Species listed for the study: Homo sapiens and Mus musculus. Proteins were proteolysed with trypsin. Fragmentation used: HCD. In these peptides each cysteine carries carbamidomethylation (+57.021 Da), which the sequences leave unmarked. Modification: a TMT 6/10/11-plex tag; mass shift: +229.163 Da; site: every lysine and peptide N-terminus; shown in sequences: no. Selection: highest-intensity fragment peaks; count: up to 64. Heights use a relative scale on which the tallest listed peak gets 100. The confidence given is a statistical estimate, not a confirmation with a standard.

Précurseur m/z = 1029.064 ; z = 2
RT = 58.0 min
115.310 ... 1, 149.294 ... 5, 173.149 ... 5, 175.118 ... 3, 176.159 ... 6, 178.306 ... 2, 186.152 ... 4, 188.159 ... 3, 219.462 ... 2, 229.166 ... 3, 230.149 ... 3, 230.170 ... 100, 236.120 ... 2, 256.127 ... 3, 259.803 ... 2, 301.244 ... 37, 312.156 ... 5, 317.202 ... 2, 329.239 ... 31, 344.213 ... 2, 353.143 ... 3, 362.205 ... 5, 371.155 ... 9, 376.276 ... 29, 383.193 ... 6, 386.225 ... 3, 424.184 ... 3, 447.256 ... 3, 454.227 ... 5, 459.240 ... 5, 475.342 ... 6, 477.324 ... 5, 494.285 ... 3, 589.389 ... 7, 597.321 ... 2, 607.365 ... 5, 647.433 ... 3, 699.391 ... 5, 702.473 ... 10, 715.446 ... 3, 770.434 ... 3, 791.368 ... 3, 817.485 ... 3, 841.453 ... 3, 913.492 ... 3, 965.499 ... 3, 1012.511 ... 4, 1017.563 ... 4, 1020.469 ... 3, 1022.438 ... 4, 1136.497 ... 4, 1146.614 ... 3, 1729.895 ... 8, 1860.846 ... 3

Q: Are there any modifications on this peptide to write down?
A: No, there is none to report.

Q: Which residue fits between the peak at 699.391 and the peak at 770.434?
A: Gap: 71.043 | Match: alanine (A) | Residue mass: 71.037

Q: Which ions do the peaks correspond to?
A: 230.170 whole tag | 256.127 PGT internal | 301.244 a1 | 329.239 b1 | 371.155 PGTD internal | 376.276 y1 | 475.342 y2 | 589.389 y3 | 699.391 b5 | 702.473 y4 | 770.434 b6 | 817.485 y5 | 841.453 b7 | 1017.563 y7

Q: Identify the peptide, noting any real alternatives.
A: VPGTDAAAQAEDLNVK
Chance of being right: 99%
Other possibilities: none found